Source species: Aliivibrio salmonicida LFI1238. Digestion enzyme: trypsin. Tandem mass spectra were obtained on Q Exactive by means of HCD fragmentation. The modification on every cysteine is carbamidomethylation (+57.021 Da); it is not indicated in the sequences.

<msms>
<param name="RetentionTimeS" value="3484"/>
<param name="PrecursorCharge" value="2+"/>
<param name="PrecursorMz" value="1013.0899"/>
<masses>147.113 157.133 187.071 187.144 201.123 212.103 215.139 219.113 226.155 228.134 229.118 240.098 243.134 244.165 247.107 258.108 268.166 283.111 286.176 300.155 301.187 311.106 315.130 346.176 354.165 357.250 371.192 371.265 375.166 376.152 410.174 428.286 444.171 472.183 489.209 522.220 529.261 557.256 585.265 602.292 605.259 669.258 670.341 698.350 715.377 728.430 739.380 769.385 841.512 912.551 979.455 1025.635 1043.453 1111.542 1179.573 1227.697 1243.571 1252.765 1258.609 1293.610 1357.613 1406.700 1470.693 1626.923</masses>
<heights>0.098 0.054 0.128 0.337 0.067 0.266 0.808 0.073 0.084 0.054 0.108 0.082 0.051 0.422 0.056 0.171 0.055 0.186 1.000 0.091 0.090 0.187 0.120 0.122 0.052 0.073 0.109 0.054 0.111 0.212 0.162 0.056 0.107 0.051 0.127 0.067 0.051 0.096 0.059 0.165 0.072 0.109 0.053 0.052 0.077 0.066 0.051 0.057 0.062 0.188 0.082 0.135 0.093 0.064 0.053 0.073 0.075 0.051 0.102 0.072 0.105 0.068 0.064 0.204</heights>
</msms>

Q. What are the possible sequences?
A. TLALPNYNLIALNSVALPK (99%)

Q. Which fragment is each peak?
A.
  147.113 y(1) +K
  244.165 y(2) +P
  357.250 y(3) +L
  428.286 y(4) +A
  728.430 y(7) +NSV
  841.512 y(8) +L
  912.551 y(9) +A
  1025.635 y(10) +I
  1252.765 y(12) +NL
  1626.923 y(15) +PNY
  215.139 b(2) +TL
  286.176 b(3) +A
  226.155 y(2)-H2O
  268.166 b(3)-H2O
  187.144 a(2)
  212.103 internal PN
  228.134 internal NL
  375.166 internal PNY
  489.209 internal PNYN
  602.292 internal PNYNL
  715.377 internal PNYNLI
Looks chimeric with: M[+15.9949]YVDEIFSGLDYANFPK, 2+, precursor 1012.97. Ions: b(2) 311.106, b(3) 410.174, y(6) 739.380, y(10) 1111.542, y(11) 1258.609